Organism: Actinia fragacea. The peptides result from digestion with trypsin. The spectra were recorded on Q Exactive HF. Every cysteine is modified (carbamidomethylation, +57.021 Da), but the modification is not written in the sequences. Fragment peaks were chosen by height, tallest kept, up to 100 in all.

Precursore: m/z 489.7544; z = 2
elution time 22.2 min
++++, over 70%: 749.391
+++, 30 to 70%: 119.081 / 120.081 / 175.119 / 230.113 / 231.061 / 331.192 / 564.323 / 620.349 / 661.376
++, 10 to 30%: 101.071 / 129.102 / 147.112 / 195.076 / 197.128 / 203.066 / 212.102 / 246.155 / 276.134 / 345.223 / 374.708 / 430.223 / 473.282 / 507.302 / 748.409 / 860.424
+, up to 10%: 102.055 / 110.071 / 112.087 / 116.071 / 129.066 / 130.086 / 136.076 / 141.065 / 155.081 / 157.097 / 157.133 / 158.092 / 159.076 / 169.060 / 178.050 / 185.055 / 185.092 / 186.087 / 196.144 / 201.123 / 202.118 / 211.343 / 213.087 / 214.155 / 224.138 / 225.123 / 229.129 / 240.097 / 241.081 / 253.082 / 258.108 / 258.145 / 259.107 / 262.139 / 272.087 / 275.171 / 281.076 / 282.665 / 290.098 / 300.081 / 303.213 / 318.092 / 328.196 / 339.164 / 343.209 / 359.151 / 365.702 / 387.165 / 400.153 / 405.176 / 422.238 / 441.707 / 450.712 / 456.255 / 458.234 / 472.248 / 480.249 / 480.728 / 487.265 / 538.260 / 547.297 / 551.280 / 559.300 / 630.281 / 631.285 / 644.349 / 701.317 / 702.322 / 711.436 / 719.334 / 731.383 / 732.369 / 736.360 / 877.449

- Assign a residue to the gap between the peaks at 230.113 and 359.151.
  The difference is 129.038, which corresponds to glutamate (E), residue mass 129.043.

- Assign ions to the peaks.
  m/z 101.071: imm. Q
m/z 102.055: imm. E
m/z 112.087: imm. R-NH3
m/z 120.081: imm. F
m/z 158.092: y1-NH3
m/z 175.119: y1
m/z 202.118: a2
m/z 212.102: b2-H2O
m/z 213.087: b2-NH3
m/z 229.129: y2-NH3
m/z 230.113: b2
m/z 246.155: y2
m/z 328.196: y3-NH3
m/z 345.223: y3
m/z 359.151: b3
m/z 387.165: int(QEF-H2O)
m/z 405.176: int(QEF)
m/z 430.223: y7-H2O 2+
m/z 456.255: y4-NH3
m/z 473.282: y4
m/z 620.349: y5
m/z 731.383: y6-H2O
m/z 732.369: y6-NH3
m/z 749.391: y6
m/z 860.424: y7-NH3
m/z 877.449: y7

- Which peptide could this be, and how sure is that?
  TQEFQVAR
Est. probability: 99%

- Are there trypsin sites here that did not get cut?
  No, none.

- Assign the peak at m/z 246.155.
  Identity of m/z 246.155: y2 - the last 2 residues (AR), charge 1+.